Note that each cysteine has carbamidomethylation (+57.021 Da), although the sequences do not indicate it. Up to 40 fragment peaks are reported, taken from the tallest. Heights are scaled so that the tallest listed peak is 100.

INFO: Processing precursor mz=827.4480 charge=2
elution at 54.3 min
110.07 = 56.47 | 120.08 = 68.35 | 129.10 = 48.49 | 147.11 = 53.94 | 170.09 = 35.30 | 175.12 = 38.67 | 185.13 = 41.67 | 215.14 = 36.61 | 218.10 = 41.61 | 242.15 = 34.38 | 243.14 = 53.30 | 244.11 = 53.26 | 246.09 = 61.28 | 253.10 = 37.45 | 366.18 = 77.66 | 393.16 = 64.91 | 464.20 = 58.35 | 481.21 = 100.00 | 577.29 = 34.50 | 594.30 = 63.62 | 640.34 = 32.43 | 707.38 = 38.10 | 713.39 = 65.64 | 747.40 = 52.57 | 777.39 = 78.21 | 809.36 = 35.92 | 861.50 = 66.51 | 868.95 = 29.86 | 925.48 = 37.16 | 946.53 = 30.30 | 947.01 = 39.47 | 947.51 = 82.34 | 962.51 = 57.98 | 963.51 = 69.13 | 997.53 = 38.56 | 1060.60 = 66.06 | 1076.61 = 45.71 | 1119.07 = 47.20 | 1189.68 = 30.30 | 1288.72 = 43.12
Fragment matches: y1 +K 147.11, y7 747.40, y9 +TV 947.51, y10 +L 1060.60, y12 +DI 1288.72, y13++ +H 713.39, b3 +DIH 366.18, b4 +D 481.21, b5 +I 594.30, b6 +L 707.38, y1-H2O 129.10, immonium H 110.07
Proposed sequence: DIHDILTVGDEVTVK - high
Modified residues: none
Theoretical neutral mass: 1652.8621 Da
Mass error: +11.7 ppm
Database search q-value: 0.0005
Measured neutral mass: 1652.881 Da
Order taken from the database: D1-I2, T7-V8, G9-V14

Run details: Conditions of this sample: material: bacterial cells; medium: meat simulation medium; time: exponential growth phase. Protease used: trypsin. The spectra come from Q Exactive HF-X, and fragmentation was by HCD.